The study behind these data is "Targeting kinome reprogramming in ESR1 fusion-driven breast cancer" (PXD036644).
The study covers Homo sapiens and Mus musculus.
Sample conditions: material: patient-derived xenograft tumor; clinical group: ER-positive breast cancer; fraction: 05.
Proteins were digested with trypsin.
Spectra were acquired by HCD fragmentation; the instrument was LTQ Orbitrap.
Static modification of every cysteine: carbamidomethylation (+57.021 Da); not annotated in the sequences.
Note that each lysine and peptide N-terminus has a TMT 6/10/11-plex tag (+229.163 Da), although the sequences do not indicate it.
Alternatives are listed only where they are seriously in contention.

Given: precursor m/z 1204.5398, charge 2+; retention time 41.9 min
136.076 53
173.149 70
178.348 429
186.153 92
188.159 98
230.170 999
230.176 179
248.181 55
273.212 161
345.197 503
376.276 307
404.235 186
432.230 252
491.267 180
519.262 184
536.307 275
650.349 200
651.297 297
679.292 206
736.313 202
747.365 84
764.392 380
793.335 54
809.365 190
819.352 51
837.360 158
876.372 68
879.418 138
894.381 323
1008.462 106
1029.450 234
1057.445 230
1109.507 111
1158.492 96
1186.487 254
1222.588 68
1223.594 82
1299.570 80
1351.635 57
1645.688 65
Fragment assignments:
376.276  y1 +K
536.307  y2 +C
650.349  y3 +N
764.392  y4 +N
879.418  y5 +D
1008.462  y6 +E
1109.507  y7 +T
1222.588  y8 +L
1351.635  y9 +E
345.197  b1 +D
432.230  b2 +S
519.262  b3 +S
679.292  b4 +C
736.313  b5 +G
837.360  b6 +T
894.381  b7 +G
1057.445  b8 +Y
1186.487  b9 +E
1299.570  b10 +L
747.365  y4-NH3
819.352  b6-H2O
876.372  b7-H2O
404.235  a2
491.267  a3
651.297  a4
809.365  a6
1029.450  a8
1158.492  a9
136.076  Imm-Y
230.170  whole tag
1223.594  y8 isotope
Proposed peptides:
- DSSCGTGYELTEDNNCK (almost certain)
Modifications: only the fixed ones
Monoisotopic mass: 2407.0674 Da
Mass error: -1.0 ppm
Bond coverage: 16 of 16
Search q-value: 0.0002
Organism: Mus musculus
Residues whose order the peaks leave open: none